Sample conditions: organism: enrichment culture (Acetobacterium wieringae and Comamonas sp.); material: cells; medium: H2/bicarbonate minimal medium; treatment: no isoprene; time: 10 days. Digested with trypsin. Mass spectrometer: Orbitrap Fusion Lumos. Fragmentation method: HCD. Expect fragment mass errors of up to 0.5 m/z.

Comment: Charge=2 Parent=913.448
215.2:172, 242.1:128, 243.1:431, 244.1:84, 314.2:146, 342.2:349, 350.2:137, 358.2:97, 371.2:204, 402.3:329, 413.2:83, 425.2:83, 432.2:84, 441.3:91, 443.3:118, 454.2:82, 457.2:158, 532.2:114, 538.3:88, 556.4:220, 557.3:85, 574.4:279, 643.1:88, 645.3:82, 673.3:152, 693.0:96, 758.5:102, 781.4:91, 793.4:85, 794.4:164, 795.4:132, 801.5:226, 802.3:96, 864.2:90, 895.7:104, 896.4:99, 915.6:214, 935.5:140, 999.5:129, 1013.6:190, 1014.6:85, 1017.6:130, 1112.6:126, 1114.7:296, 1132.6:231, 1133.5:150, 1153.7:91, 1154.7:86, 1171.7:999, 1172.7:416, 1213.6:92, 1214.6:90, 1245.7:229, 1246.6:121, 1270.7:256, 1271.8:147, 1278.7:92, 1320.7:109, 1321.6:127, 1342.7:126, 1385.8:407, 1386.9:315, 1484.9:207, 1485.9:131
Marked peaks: 432.2 [y(4)], 781.4 [y(7)], 999.5 [y(9)], 1112.6 [y(10)], 1213.6 [y(11)], 1342.7 [y(12)], 242.1 [b(2)], 371.2 [b(3)], 1132.6 [b(10)], 358.2 [y(3)-17], 1133.5 [b(10) 13C]
Call: LQELETIAM(ox)SFDGVEK - probable, 90%
Modifications: oxidation on M9; Monoisotopic mass: 1824.8815 Da; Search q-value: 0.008; Observed mass: 1824.881 Da